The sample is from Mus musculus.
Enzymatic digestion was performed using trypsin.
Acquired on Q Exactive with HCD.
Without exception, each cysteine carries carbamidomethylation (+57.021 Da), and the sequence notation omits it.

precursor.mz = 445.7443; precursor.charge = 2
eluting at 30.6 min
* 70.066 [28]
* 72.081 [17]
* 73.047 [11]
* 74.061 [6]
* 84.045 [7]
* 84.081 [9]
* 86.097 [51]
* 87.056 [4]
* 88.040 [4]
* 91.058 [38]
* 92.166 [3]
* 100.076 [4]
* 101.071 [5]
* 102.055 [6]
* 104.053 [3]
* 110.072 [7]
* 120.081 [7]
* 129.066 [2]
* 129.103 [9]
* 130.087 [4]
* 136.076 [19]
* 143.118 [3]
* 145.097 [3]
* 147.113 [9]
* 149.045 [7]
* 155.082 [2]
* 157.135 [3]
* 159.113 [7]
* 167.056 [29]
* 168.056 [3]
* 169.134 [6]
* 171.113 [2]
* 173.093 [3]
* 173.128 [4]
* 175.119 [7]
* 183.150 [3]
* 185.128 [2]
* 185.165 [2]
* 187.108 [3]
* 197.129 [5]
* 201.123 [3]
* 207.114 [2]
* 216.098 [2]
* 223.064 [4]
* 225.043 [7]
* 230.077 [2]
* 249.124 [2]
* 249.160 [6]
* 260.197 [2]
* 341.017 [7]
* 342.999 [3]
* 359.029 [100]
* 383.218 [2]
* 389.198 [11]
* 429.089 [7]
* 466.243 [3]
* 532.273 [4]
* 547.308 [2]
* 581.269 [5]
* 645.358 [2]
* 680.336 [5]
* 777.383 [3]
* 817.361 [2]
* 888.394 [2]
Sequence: LPVDQYR (near certain)
Modified residues: none; Molecular formula: C40H63N11O12; Monoisotopic mass: 889.4658 Da; Precursor mass error: +9.3 ppm; Bonds covered: 5 of 6; Residues the ladder does not order: Q5-Y6
Annotation: 70.066 -> imm. P, 72.081 -> imm. V, 84.045 -> imm. Q-17, 86.097 -> imm. L/I, 88.040 -> imm. D, 101.071 -> imm. Q, 136.076 -> imm. Y, 175.119 -> y1, 183.150 -> a2, 389.198 -> y6^2, 466.243 -> y3, 581.269 -> y4, 680.336 -> y5, 777.383 -> y6